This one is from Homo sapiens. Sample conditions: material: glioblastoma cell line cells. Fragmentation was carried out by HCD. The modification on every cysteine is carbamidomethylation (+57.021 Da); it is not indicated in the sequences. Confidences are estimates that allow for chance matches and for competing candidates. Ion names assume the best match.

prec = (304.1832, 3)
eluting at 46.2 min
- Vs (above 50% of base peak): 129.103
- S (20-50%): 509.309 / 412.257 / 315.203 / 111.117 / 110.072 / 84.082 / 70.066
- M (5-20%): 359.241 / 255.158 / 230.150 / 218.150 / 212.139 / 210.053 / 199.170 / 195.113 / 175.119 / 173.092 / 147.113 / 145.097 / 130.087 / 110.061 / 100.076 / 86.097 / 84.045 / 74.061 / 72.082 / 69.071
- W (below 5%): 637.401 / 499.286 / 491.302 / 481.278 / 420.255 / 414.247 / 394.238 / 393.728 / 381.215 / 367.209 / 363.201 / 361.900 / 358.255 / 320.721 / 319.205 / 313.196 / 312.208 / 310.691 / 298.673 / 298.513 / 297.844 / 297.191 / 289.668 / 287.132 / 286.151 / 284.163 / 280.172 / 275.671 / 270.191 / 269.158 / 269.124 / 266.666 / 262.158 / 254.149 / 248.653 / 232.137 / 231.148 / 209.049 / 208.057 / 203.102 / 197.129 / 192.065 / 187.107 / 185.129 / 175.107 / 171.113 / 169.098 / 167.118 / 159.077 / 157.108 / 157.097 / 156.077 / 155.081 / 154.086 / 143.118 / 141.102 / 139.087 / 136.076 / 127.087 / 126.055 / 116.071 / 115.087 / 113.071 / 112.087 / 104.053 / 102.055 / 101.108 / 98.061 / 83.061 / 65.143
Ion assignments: {"y1": 147.113, "y1++": 74.061, "y2": 218.150, "y3": 315.203, "y4": 412.257, "y5": 509.309, "y5++": 255.158, "y6": 637.401, "y6++": 319.205, "y8++": 420.255, "b2": 173.092, "b5": 499.286, "b6++": 298.673, "y1-H2O": 129.103, "y1-NH3": 130.087, "y3-H2O": 297.191, "y6-NH3++": 310.691, "b2-H2O": 155.081, "b5-H2O": 481.278, "b6-H2O++": 289.668, "a2": 145.097, "int(PPPA)": 363.201, "immonium P": 70.066, "immonium K-NH3": 84.082, "immonium K": 101.108}
Candidate: ATTKPPPAK
Posterior probability: 0.99
Calculated monoisotopic mass: 909.5284 Da
Precursor mass error: -0.7 ppm
From protein: Nucleolar and coiled-body phosphoprotein 1 (NOLC1, Q14978)
Protein positions: 348-356
Protein's organism: Homo sapiens